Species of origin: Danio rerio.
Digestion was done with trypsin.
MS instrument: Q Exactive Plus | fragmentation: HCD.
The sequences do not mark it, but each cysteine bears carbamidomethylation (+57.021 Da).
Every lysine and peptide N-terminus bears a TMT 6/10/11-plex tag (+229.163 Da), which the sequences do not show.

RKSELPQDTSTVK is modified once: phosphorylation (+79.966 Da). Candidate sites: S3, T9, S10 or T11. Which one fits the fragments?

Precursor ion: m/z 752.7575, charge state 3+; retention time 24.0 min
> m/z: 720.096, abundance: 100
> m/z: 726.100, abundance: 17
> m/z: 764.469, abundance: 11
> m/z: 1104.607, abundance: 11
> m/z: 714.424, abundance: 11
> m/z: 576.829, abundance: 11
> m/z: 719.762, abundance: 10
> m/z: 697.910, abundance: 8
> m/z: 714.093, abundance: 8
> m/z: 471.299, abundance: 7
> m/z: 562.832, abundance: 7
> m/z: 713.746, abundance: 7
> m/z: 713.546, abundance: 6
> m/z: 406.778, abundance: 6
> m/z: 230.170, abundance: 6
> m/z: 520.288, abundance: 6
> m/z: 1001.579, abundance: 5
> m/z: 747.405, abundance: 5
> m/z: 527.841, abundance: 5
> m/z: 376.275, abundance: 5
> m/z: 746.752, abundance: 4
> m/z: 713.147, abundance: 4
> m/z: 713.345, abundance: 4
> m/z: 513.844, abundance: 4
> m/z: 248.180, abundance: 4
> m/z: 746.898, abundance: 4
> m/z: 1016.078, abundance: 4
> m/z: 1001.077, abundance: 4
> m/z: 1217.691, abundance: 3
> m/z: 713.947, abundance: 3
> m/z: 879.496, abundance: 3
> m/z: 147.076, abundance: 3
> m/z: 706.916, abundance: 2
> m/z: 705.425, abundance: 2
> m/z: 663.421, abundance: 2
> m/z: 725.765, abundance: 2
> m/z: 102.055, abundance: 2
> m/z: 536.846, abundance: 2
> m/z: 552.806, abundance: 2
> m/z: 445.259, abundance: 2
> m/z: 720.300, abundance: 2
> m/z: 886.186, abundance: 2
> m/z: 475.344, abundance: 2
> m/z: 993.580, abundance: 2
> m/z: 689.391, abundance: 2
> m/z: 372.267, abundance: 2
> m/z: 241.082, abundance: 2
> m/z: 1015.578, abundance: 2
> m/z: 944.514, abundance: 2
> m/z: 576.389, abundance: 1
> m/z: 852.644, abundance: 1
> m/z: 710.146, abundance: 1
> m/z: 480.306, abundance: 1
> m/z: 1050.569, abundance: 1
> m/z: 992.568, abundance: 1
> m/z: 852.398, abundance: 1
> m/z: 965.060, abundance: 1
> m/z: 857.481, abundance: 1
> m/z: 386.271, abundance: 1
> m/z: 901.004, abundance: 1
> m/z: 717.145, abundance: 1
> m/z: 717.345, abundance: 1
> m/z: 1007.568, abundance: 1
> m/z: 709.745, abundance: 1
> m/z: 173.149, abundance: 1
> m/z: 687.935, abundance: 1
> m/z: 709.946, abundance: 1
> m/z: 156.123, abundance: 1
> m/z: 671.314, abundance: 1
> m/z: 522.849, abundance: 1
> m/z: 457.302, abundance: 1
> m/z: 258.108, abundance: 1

Checked against b5²⁺ at 576.829, y5 at 764.469 and y8 at 1104.607: S3 fits, no fit for T9. b5²⁺ at 576.829, y5 at 764.469 and y8 at 1104.607 will fit S3 but will not fit S10. The assignment to S3 agrees with b5²⁺ at 576.829, y5 at 764.469 and y8 at 1104.607, while the assignment to T11 does not. With the modification at S3, the peptide reads RKS[Phospho]ELPQDTSTVK.

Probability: 99%
Fragment annotation: 102.055 -> Imm-E, 230.170 -> intact tag, 372.267 -> b2²⁺, 376.275 -> y1, 386.271 -> b1, 406.778 -> b3-H3PO4²⁺, 471.299 -> b4-H3PO4²⁺, 475.344 -> y2, 520.288 -> b4²⁺, 527.841 -> b5-H3PO4²⁺, 552.806 -> y8²⁺, 576.389 -> y3, 576.829 -> b5²⁺, 663.421 -> y4, 689.391 -> b7²⁺, 697.910 -> b8-H3PO4²⁺, 720.096 -> precursor-H3PO4³⁺, 746.752 -> precursor-H2O³⁺, 746.898 -> b8²⁺, 747.405 -> b8²⁺ iso1, 764.469 -> y5, 879.496 -> y6, 1104.607 -> y8, 1217.691 -> y9